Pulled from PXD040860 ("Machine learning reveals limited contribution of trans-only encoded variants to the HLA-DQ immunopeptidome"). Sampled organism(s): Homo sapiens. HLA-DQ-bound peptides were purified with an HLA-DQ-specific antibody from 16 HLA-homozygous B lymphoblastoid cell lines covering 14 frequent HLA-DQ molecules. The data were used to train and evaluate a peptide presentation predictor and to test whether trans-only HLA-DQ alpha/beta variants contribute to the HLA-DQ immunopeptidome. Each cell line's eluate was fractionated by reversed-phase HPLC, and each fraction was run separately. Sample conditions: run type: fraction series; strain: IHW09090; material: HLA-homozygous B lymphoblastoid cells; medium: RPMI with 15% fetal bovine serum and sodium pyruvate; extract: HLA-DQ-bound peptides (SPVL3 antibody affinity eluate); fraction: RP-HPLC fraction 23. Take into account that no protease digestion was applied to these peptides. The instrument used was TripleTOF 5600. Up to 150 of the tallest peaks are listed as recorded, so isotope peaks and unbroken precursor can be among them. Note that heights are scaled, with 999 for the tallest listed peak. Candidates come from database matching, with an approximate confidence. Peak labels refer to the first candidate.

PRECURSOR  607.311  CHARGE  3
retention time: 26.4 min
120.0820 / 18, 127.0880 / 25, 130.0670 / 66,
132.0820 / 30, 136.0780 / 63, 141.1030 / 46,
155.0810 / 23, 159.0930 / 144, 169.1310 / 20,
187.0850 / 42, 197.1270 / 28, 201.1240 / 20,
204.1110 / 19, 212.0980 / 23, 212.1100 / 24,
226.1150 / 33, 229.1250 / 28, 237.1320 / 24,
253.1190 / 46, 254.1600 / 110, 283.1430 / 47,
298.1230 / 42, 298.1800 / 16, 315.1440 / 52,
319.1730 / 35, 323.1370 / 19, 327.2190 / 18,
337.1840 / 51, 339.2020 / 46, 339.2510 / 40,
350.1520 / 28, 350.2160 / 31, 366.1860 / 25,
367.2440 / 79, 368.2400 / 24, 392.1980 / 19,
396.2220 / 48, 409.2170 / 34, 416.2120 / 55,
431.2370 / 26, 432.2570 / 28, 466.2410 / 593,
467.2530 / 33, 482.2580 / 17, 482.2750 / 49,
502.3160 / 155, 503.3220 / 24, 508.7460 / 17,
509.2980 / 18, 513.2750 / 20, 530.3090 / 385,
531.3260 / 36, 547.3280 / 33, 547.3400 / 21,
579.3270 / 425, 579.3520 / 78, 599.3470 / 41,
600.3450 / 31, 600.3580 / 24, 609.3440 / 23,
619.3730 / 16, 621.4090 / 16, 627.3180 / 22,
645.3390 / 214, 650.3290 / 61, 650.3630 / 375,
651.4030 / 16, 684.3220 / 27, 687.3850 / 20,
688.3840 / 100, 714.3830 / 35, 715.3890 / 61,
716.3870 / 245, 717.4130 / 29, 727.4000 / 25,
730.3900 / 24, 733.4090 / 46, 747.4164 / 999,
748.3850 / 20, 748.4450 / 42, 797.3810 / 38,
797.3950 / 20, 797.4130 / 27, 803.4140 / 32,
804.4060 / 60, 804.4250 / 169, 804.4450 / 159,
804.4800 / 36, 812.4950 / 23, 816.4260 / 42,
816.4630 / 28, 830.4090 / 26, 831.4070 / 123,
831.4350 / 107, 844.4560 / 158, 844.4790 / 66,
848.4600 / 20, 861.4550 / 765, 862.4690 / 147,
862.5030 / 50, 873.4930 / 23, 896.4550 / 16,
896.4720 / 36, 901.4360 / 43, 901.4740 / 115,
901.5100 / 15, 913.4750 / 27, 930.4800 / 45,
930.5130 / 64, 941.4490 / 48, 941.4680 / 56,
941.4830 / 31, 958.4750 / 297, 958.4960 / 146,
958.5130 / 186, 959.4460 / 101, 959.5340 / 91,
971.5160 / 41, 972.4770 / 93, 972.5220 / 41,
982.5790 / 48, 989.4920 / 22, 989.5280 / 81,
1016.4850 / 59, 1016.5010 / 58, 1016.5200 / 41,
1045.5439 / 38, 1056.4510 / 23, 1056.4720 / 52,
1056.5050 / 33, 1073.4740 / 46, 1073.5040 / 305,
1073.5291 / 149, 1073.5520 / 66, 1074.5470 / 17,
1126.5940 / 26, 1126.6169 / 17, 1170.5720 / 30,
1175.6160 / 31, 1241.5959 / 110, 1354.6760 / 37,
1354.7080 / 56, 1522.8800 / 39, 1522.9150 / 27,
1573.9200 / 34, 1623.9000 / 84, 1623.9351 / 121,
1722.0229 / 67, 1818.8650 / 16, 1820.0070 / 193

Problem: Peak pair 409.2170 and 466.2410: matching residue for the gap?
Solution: The gap comes to 57.0240. The residue that fits is glycine (G), residue mass 57.0215.

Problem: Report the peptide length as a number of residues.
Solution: 16 amino acid residues.

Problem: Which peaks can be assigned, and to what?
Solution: 253.1190 y2 +SF, 409.2170 y3 +R, 466.2410 y4 +G, 579.3270 y5 +L, 650.3630 y6 +A, 747.4164 y7 +P, 804.4450 y8 +G, 861.4550 y9 +G, 431.2370 y9^2, 989.5280 y10 +Q, 1175.6160 y11 +W, 804.4250 y14^2 +RLY, 482.2750 b4, 645.3390 b5 +Y, 831.4070 b6 +W, 416.2120 b6^2, 1016.5010 b8 +QG, 508.7460 b8^2, 1073.5040 b9 +G, 1170.5720 b10 +P, 1241.5959 b11 +A, 1354.6760 b12 +L, 392.1980 y3-NH3, 730.3900 y7-NH3, 971.5160 y10-H2O, 972.4770 y10-NH3, 844.4560 y15-NH3^2, 627.3180 b5-H2O, 941.4680 b7-H2O, 1056.5050 b9-NH3, 127.0880 int(GP-CO), 155.0810 int(GP), 254.1600 int(PR), 283.1430 int(GGPA), 315.1440 int(WQ), 339.2020 int(GPAL), 350.1520 int(YW), 367.2440 int(PRL), 530.3090 int(PRLY), 716.3870 int(PRLYW), 120.0820 Imm-F, 136.0780 Imm-Y, 159.0930 Imm-W, 972.5220 y10-H2O isotope

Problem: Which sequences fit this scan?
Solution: DPRLYWQGGPALGRSF
Confidence in the match: 0.99

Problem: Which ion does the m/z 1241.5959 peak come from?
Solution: At m/z 1241.5959: b11, corresponding to the first 11 residues (DPRLYWQGGPA), charge 1+.

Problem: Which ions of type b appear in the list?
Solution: b4, b5, b6, b8, b9, b10, b11 and b12.

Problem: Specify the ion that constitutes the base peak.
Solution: Peak m/z 747.4164 -> y7: the last 7 residues (PALGRSF), charge 1+.

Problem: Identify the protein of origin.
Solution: CD70 antigen (CD70, P32970), residues 70 to 85.